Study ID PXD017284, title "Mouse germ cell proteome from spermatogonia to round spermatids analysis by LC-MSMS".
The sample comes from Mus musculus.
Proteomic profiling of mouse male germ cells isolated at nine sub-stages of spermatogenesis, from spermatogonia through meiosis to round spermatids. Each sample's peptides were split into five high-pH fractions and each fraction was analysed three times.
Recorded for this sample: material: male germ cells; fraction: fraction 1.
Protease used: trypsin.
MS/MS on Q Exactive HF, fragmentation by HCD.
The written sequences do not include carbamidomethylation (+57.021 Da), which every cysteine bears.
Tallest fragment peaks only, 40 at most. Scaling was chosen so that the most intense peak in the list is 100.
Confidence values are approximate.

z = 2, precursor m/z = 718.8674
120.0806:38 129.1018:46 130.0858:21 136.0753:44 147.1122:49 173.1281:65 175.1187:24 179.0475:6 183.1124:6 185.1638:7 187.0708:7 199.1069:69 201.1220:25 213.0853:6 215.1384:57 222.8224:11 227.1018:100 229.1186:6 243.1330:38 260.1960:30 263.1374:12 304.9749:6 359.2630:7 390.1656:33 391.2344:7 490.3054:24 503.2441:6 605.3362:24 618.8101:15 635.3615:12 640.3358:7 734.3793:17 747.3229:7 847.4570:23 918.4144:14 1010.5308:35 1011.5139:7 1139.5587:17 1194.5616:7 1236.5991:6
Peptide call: SLPEYLEN(+0.98)MVIK [99%]
Modifications: deamidation on N8
Elemental formula: C65H105N13O21S
Matched intensity: 80%
Backbone bonds with an ion: 10 of 11
Taxon: Mus musculus
Neutral mass: 1435.720 Da
Order not shown by the fragments: S1-L2
Marked peaks:
int PE: 227.1018
int PE-CO: 199.1069
a2: 173.1281
int LE-CO: 215.1384
y1: 147.1122
y1-H2O: 129.1018
immonium Y: 136.0753
int LE: 243.1330
y8: 1010.5308
int PEY: 390.1656
y2: 260.1960
b2: 201.1220
y4: 490.3054
y5: 605.3362
y7: 847.4570
y1-NH3: 130.0858
y6: 734.3793
y9: 1139.5587
y10++: 618.8101
y3: 359.2630
y10: 1236.5991
b2-H2O: 183.1124